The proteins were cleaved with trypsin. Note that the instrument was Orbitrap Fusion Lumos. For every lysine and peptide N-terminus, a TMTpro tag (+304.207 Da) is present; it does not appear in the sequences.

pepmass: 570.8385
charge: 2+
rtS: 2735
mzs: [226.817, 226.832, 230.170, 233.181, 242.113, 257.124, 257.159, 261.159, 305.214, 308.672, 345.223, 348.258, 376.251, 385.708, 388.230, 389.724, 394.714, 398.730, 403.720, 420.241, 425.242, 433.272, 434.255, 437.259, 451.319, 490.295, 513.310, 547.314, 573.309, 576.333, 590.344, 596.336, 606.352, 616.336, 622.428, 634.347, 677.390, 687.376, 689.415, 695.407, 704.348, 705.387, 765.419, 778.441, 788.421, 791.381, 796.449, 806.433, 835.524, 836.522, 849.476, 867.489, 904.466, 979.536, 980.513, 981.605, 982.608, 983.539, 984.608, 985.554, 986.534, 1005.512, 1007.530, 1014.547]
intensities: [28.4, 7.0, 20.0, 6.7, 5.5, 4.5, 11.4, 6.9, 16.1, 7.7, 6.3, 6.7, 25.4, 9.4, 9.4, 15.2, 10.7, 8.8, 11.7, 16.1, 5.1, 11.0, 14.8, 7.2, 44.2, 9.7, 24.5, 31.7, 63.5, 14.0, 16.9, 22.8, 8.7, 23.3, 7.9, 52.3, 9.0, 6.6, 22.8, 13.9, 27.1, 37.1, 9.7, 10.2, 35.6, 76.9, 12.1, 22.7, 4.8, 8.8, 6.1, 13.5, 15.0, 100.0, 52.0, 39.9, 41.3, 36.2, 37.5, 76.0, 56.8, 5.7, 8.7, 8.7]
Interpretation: AGYVTAVR [0.90]
Modifications: only the fixed ones | Bonds covered: 6 of 7 | Observed mass: 1139.662 Da | Order taken from the database: V7-R8
Identified fragments: 257.159 is y2-17, 305.214 is intact tag, 345.223 is y3, 348.258 is a1, 376.251 is b1, 433.272 is b2, 596.336 is b3, 677.390 is b4-18, 695.407 is b4, 765.419 is y7, 778.441 is b5-18, 796.449 is b5, 849.476 is b6-18, 867.489 is b6
Probably co-isolated: AGGGSATLSMGQAAAR, charge 3, m/z 570.64; its peaks: 388.230 is y4, 490.295 is b3, 547.314 is b4, 573.309 is y6, 634.347 is b5, 704.348 is y7, 705.387 is b6, 791.381 is y8, 806.433 is b7, 904.466 is y9, 1005.512 is y10